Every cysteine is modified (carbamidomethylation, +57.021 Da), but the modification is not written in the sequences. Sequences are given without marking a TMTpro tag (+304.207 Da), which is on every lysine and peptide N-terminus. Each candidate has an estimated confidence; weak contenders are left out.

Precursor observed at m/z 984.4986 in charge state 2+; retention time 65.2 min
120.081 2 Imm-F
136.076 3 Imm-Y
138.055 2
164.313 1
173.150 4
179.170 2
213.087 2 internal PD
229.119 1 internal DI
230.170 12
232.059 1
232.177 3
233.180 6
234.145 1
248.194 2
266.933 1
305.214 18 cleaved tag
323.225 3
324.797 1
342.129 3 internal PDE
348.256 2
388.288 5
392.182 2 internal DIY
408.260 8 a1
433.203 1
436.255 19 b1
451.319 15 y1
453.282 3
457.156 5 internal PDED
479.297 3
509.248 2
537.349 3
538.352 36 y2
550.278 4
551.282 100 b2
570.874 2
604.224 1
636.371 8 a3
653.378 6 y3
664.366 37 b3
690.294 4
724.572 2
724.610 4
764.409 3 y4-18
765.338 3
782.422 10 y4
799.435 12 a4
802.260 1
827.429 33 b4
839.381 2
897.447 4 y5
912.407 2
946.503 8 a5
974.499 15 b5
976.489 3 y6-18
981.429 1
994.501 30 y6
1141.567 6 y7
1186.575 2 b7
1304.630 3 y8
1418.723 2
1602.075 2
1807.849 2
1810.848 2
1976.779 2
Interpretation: MDIYFPDEDSK
Est. probability: 99%
Mass error: -0.9 ppm | Backbone bonds with an ion: 10 of 10 | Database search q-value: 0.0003 | Neutral mass: 1966.983 Da | Order taken from the database: none

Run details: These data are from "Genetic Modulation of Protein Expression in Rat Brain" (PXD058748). The sample analysed here came from Rattus norvegicus. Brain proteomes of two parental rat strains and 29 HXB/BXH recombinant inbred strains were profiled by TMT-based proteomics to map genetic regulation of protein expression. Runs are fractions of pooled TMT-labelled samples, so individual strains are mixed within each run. Digest: trypsin. Instrument: Orbitrap Fusion; fragmentation: HCD.